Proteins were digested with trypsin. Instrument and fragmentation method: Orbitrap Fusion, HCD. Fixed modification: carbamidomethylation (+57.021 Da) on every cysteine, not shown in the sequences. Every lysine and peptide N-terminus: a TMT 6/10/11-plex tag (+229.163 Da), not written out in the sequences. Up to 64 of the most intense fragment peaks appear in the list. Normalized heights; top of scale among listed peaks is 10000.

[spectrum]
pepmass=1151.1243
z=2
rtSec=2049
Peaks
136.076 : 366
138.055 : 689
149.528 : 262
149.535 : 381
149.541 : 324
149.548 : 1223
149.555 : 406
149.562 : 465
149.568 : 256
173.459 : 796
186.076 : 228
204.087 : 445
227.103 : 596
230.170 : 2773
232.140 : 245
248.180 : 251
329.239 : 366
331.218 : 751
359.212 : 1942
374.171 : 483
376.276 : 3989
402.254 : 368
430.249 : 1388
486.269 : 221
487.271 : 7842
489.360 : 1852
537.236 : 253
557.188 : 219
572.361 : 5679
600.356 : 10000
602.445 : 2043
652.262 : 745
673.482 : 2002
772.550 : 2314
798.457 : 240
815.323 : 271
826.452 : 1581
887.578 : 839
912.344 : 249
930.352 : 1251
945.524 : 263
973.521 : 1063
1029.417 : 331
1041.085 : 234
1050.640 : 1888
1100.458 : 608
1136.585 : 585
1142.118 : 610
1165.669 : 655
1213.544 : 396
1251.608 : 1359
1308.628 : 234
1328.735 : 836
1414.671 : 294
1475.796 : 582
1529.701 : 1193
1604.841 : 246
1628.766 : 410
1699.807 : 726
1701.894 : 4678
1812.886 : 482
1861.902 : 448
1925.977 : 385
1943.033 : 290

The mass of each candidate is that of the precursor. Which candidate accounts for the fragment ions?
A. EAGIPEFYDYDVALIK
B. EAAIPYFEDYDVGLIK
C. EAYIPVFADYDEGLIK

Candidate A: EAGIPEFYDYDVALIK.

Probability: 99%
Ions assigned: 136.076: imm Y; 227.103: internal PE; 230.170: whole tag; 331.218: a1+; 359.212: b1+; 374.171: internal PEF; 376.276: y1+; 402.254: a2+; 430.249: b2+; 487.271: b3+; 489.360: y2+; 537.236: internal PEFY; 557.188: internal YDYD; 572.361: a4+; 600.356: b4+; 602.445: y3+; 652.262: internal PEFYD; 673.482: y4+; 772.550: y5+; 798.457: a6+; 815.323: internal PEFYDY; 826.452: b6+; 887.578: y6+; 945.524: a7+; 973.521: b7+; 1050.640: y7+; 1136.585: b8+; 1142.118: precursor-H2O++; 1165.669: y8+; 1251.608: b9+; 1328.735: y9+; 1414.671: b10+; 1475.796: y10+; 1529.701: b11+; 1604.841: y11+; 1628.766: b12+; 1699.807: b13+; 1701.894: y12+; 1812.886: b14+; 1925.977: b15+; 1943.033: y15+